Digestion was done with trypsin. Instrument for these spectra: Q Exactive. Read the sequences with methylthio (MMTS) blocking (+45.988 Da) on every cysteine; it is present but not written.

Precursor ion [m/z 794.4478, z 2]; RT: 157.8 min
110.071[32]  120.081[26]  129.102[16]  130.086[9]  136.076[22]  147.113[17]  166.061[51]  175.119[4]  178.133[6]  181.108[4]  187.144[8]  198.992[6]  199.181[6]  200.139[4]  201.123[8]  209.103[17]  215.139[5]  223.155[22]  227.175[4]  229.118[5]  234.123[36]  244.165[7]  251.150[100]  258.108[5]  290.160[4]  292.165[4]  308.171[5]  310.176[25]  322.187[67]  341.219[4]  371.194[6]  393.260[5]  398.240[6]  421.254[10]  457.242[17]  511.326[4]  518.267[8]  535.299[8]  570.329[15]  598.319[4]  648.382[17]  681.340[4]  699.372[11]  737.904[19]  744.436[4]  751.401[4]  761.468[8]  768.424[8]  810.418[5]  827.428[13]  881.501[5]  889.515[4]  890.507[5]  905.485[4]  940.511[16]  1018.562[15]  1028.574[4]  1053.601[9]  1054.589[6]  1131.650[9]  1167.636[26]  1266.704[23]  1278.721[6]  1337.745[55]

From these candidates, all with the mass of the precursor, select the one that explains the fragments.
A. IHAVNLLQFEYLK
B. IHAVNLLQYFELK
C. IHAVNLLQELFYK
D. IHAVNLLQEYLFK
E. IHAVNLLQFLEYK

C
b and y ion matches: 16 for A, 16 for B, 22 for C, 18 for D and 18 for E.

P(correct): 0.99
Peak labels: 251.150 is b2, 322.187 is b3, 1337.745 is y11, 110.071 is imm. H, 1167.636 is y9, 120.081 is imm. F, 310.176 is y2, 1266.704 is y10, 136.076 is imm. Y, 223.155 is a2, 737.904 is y12^2, 147.113 is y1, 209.103 is int HA, 648.382 is b6, 457.242 is y3, 940.511 is y7, 129.102 is y1-18, 1018.562 is b9, 570.329 is y4, 827.428 is y6, 699.372 is y5, 421.254 is b4, 130.086 is y1-17, 1053.601 is y8, 1131.650 is b10, 535.299 is b5, 761.468 is b7, 518.267 is b5-17, 371.194 is int LQE, 1278.721 is b11, 398.240 is int AVNL, 199.181 is int LL-28, 393.260 is a4, 308.171 is int HAV, 258.108 is int QE, 744.436 is b7-17, 227.175 is int LL, 341.219 is int NLL, 889.515 is b8, 181.108 is int HA-28, 292.165 is y2-18